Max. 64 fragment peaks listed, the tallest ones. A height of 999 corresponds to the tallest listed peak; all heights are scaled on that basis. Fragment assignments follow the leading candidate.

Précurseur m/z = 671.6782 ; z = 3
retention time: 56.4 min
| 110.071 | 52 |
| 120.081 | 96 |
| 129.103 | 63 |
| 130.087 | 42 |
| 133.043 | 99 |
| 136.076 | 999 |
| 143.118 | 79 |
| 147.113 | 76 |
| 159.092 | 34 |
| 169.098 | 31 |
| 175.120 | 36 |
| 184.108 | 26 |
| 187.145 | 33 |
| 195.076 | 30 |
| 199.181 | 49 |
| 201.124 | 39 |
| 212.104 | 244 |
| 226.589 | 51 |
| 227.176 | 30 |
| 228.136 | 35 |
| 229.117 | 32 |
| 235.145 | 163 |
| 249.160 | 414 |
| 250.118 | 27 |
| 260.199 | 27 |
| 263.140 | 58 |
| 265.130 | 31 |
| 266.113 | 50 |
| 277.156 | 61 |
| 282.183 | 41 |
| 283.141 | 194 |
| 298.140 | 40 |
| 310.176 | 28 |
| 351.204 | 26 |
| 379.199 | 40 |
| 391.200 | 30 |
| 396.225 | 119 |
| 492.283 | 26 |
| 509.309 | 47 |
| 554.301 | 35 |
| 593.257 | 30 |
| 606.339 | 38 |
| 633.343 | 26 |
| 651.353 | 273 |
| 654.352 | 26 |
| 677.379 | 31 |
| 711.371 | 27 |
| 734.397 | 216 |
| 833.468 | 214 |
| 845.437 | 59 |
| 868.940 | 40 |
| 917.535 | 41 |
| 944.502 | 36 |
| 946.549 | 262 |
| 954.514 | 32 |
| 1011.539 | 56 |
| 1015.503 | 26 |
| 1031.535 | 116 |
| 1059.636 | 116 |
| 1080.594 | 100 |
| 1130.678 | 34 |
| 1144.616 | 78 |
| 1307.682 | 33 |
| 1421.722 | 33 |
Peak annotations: y1 (147.113), y2 (310.176), y4 (554.301), y5 (651.353), y7 (845.437), y8 (944.502), y9 (1031.535), y10 (1144.616), y11 (1307.682), y11++ (654.352), y12 (1421.722), y12++ (711.371), y15++ (868.940), b2 (277.156), y1-H2O (129.103), y1-NH3 (130.087), a2 (249.160), SI internal (201.124), IN internal (228.136), LN[Deamidated] internal (229.117), INY internal (391.200), Imm-H (110.071), Imm-F (120.081), Imm-Y (136.076)
Leading candidate: YLN[Deamidated]SINYLSVGHPPFYK
Probability correct: 55%
Other candidates: YLNSIN[Deamidated]YLSVGHPPFYK, probability 15%; YLNSINYLSVGHPPFYK via the M+1 peak, probability 5%
Observed mass: 2012.013 Da

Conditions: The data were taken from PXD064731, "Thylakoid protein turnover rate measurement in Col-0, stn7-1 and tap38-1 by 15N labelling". Taxon: Arabidopsis thaliana. Recorded for this sample: strain: Col-0; genotype: wild type; treatment: 15N metabolic labelling. Digestion was done with trypsin. MS/MS on Orbitrap Exploris 240, fragmentation by HCD.